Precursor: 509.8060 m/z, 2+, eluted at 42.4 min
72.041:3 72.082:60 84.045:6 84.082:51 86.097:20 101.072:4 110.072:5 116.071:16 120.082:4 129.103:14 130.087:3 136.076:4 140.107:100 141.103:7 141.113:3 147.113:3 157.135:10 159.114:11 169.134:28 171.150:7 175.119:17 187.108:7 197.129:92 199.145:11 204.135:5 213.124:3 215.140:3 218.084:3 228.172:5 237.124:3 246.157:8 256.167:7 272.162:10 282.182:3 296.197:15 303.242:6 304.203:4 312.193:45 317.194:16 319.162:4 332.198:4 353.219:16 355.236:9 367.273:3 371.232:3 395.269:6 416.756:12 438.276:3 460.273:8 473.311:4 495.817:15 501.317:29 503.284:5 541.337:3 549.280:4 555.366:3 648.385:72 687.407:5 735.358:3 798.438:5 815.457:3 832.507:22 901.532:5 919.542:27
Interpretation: VSK[+56.0262]FK[+56.0262]AAR
ID confidence: 90%
Next best: -
Modified residues: propionylation on K3 and propionylation on K5
Precursor error: +0.3 ppm
Matched intensity: 36%
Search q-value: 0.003
Protein match: Unconventional prefoldin RPB5 interactor 1 (URI1, O94763)
Location: 523-530
Taxon: Homo sapiens
Measured neutral mass: 1017.597 Da
Peak annotations: 72.082 V immonium; 120.082 F immonium; 159.114 a2; 175.119 y1; 187.108 b2; 246.157 y2; 317.194 y3; 353.219 b3-H2O; 371.232 b3; 416.756 y6²⁺; 460.273 y7²⁺; 501.317 y4; 648.385 y5; 832.507 y6; 901.532 y7-H2O; 919.542 y7

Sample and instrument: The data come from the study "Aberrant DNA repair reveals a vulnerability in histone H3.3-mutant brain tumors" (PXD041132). Derived from Homo sapiens. The digestion used trypsin. These are HCD spectra acquired on Q Exactive HF.